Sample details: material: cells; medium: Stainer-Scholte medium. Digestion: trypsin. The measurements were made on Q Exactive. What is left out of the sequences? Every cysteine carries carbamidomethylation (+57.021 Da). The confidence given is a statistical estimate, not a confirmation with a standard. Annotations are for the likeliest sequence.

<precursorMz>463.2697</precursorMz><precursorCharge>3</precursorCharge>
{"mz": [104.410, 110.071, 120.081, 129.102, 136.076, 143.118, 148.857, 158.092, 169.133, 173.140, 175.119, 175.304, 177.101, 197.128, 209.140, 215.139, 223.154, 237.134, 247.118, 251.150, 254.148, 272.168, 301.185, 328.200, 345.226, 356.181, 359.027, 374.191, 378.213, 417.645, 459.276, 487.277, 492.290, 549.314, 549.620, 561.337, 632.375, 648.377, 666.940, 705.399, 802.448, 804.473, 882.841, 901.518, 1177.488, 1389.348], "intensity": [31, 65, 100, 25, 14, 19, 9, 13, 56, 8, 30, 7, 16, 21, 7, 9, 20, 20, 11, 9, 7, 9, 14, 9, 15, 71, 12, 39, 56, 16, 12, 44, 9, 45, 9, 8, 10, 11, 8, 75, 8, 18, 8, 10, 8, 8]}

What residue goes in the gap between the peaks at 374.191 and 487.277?
The step is 113.086; leucine or isoleucine (L/I) has residue mass 113.084 and matches it.

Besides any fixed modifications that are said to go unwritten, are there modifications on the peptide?
Modifications to report: none.

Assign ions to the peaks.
{"y1 +R": 175.119, "y3 +GI": 345.226, "y4 +F": 492.290, "y5 +G": 549.314, "y6 +V": 648.377, "y7 +G": 705.399, "y8 +V": 804.473, "y9 +P": 901.518, "b2 +HV": 237.134, "b3 +H": 374.191, "b4 +I": 487.277, "y1-NH3": 158.092, "y3-NH3": 328.200, "b3-H2O": 356.181, "a2": 209.140, "internal PV-CO": 169.133, "internal PV": 197.128, "internal HI-CO": 223.154, "internal HI": 251.150, "internal PVG": 254.148, "Imm-H": 110.071, "Imm-F": 120.081}

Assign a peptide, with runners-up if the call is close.
HVHIPVGVGFGIR
Probability: 0.99
Not ruled out: none

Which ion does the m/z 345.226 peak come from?
The identity of the m/z 345.226 peak is y3: the last 3 residues (GIR), charge 1+.

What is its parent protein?
Tryptophan synthase alpha chain (trpA, Q7WD05), residues 207 to 219.

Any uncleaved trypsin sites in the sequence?
No site was missed.